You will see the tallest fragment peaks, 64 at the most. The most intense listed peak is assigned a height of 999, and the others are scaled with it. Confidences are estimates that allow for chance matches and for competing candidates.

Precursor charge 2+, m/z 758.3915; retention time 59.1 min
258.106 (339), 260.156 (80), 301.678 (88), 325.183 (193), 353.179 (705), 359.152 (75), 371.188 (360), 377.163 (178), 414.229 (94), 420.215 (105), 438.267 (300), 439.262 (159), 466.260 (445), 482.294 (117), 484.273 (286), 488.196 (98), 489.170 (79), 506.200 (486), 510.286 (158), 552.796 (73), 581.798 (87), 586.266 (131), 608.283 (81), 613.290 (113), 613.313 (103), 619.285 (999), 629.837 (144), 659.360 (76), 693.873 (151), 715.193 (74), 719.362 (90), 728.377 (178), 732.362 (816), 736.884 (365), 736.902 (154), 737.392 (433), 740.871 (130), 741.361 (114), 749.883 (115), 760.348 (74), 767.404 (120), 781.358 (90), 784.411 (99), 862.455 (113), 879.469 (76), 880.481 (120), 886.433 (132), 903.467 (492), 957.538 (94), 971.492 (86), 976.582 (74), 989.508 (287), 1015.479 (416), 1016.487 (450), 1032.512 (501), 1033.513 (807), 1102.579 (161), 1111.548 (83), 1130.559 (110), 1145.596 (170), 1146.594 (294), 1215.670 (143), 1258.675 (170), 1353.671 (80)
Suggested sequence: EQLIEK(+43.01)LIEDDK [0.90]
Error: -9.5 ppm
Backbone bonds with an ion: 9 of 11
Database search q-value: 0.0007
Observed mass: 1514.768 Da
Order taken from the database: D10-K12
Peak identities: y5 at 619.285, y6 at 732.362, b3-18 at 353.179, y8 at 1032.512, y7 at 903.467, y4 at 506.200, y8-17 13C at 1016.487, b4-18 at 466.260, y8-17 at 1015.479, b3 at 371.188, b2 at 258.106, b4 at 484.273, y3 at 377.163, y9 at 1145.596, y10 at 1258.675, y11^2+ at 693.873, y10^2+ at 629.837, y7-17 at 886.433, precursor-17^2+ at 749.883, b5 at 613.313, b6 at 784.411, y4-18 at 488.196, int IEK(+43.01) at 414.229, y3-18 at 359.152

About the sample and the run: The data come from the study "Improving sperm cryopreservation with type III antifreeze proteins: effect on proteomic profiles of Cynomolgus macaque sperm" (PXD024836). Sample details: organism: Macaca fascicularis; material: sperm. The proteins had been digested by trypsin. Measured on timsTOF Pro.